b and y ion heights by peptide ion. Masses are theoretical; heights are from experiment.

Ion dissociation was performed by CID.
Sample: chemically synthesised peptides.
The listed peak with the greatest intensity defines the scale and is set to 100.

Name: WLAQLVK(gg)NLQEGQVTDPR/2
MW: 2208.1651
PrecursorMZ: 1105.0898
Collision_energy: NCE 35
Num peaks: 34
371.21 1 b3
387.20 2 y3
488.25 6 y4
499.27 3 b4
587.31 12 y5
612.35 7 b5
711.42 10 b6
715.37 4 y6
772.39 29 y7
799.42 2 y13 2+
855.96 2 y14 2+
861.47 1 b14 2+
901.44 25 y8
911.99 6 b15 2+
919.99 2 y15 2+
953.56 22 b7
955.51 15 y16 2+
1012.05 9 y17 2+
1018.03 2 b17 2+
1029.50 22 y9
1067.60 9 b8
1142.58 12 y10
1180.68 15 b9
1256.62 37 y11
1308.74 13 b10
1437.78 16 b11
1494.81 4 b12
1498.76 33 y12
1597.83 13 y13
1622.86 12 b13
1710.91 5 y14
1721.93 16 b14
1822.98 8 b15
1938.01 100 b16

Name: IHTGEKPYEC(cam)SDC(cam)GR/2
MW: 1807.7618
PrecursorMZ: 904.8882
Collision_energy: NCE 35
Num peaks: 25
352.20 4 b3
392.17 20 y3
409.22 2 b4
538.26 11 b5
594.23 2 y5
636.26 1 y10 2+
666.36 16 b6
729.29 2 y12 2+
754.26 13 y6
763.41 1 b7
779.82 41 y13 2+
848.35 16 y14 2+
883.30 9 y7
926.47 2 b8
1046.37 6 y8
1055.52 6 b9
1143.42 100 y9
1215.55 1 b10
1271.51 17 y10
1400.56 7 y11
1417.61 19 b12
1457.58 16 y12
1558.63 13 y13
1577.64 1 b13
1634.66 2 b14

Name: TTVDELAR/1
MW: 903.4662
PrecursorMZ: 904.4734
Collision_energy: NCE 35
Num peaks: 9
359.24 17 y3
417.20 2 b4
488.28 100 y4
546.24 1 b5
603.31 6 y5
659.32 3 b6
702.38 4 y6
730.36 2 b7
803.43 3 y7

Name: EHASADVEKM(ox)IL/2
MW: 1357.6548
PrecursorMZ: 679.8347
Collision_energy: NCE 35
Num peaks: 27
245.19 3 y2
267.11 4 b2
338.15 6 b3
374.72 2 y6 2+
392.22 6 y3
420.18 2 b8 2+
425.18 2 b4
432.23 2 y7 2+
467.75 1 y8 2+
484.23 3 b9 2+
496.22 4 b5
511.27 1 y9 2+
520.32 12 y4
557.75 23 b10 2+
611.24 7 b6
614.29 100 b11 2+
615.31 63 y11 2+
649.36 18 y5
710.31 10 b7
748.43 9 y6
839.35 13 b8
863.45 9 y7
934.49 6 y8
967.45 13 b9
1021.52 11 y9
1092.56 17 y10
1114.48 4 b10

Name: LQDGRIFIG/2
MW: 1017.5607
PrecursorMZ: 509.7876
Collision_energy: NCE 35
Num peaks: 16
189.12 8 y2
242.15 21 b2
336.19 2 y3
357.18 5 b3
414.20 1 b4
415.73 29 b7 2+
449.28 9 y4
453.25 10 y8 2+
472.27 100 b8 2+
570.30 7 b5
605.38 1 y5
662.40 11 y6
683.38 12 b6
777.43 86 y7
830.45 41 b7
905.48 4 y8

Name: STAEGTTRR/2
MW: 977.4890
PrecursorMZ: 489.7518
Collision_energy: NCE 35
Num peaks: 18
175.12 29 y1
189.09 9 b2
260.12 4 b3
267.16 2 y4 2+
295.67 100 y5 2+
331.22 2 y2
360.19 17 y6 2+
389.17 6 b4
395.71 25 y7 2+
402.70 2 b8 2+
432.27 10 y3
446.19 14 b5
533.32 4 y4
547.24 2 b6
590.34 15 y5
719.38 4 y6
790.42 3 y7
804.38 31 b8

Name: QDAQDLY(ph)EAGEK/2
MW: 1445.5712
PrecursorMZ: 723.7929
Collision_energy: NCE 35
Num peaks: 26
244.09 6 b2
276.16 3 y2
315.13 14 b3
333.18 13 y3
388.65 2 y6 2+
404.21 13 y4
443.19 6 b4
445.19 3 y7 2+
502.70 2 y8 2+
533.26 38 y5
558.22 20 b5
566.73 25 y9 2+
602.25 16 y10 2+
659.76 28 y11 2+
671.30 10 b6
776.29 100 y6
889.37 35 y7
914.33 4 b7
1004.40 93 y8
1043.37 3 b8
1114.41 4 b9
1132.46 4 y9
1171.43 1 b10
1203.49 15 y10
1300.47 7 b11
1318.52 2 y11